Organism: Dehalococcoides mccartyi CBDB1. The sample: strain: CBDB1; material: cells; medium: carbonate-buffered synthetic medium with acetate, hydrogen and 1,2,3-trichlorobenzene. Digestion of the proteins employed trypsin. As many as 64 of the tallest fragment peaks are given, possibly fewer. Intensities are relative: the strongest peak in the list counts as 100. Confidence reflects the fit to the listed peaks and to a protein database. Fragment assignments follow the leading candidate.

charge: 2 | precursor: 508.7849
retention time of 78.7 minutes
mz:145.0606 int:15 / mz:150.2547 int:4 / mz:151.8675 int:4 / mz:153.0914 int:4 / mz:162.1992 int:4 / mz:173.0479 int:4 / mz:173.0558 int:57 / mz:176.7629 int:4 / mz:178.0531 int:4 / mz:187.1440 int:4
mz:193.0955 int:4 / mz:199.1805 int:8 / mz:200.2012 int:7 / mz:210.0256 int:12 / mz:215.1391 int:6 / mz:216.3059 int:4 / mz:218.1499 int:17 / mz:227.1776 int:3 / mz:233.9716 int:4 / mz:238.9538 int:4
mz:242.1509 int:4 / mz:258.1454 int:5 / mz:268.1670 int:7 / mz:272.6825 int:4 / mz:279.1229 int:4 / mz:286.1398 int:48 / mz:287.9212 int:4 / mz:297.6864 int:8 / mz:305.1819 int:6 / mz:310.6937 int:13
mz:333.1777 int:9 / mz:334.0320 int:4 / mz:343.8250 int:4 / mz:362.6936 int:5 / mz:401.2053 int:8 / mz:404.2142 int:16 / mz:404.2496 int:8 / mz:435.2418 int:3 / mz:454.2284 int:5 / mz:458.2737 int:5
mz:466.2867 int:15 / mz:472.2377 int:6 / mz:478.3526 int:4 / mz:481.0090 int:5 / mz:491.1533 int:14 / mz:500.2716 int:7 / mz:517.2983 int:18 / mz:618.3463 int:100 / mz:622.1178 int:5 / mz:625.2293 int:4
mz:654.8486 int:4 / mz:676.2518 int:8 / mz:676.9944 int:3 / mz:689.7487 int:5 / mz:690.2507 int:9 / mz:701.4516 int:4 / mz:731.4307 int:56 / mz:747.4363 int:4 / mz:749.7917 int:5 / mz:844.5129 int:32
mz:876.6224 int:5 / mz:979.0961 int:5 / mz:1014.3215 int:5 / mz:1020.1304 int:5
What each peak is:
y2 218.1499
y3 333.1777
y4 404.2142
y5 517.2983
y6 618.3463
y7 731.4307
y8 844.5129
b1 173.0558
b2 286.1398
b4 500.2716
a1 145.0606
a2 258.1454
internal-IT-CO 187.1440
internal-LI-CO 199.1805
internal-IT 215.1391
internal-LI 227.1776
internal-TIAD 401.2053
Peptide call: [+43.0058]-ELITIADAK
Certainty: 0.90
PTMs: carbamylation on the N-terminus; Elemental formula: C44H77N11O16; Mass error: +0.3 ppm; Share of listed intensity explained: 61%; Neutral mass: 1015.555 Da